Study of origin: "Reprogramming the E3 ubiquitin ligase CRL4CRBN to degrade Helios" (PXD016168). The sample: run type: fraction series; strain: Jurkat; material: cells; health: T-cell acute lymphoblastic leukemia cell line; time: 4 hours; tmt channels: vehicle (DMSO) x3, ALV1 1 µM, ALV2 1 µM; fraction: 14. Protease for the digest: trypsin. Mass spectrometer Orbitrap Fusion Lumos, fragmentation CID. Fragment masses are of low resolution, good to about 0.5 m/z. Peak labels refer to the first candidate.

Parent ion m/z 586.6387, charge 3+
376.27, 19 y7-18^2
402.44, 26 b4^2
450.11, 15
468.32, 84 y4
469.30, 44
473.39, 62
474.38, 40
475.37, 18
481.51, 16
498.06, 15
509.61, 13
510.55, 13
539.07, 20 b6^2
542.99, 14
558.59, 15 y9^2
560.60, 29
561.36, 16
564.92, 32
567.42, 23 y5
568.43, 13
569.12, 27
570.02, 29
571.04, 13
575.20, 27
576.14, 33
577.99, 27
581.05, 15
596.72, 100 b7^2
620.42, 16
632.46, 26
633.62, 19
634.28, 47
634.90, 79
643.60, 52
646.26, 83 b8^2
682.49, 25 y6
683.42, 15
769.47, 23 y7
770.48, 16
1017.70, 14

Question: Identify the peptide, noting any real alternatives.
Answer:
1. (tmt)-HYLC(cam)WSDVPVPR (confidence 0.99)

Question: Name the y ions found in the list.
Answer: y4, y5, y6, y7 and y9.

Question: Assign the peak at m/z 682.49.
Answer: You are looking at y6 at m/z 682.49, which corresponds to the last 6 residues (DVPVPR), charge 1+.

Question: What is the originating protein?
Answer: Gamma-tubulin complex component 6 (TUBGCP6, Q96RT7), residues 612 to 623.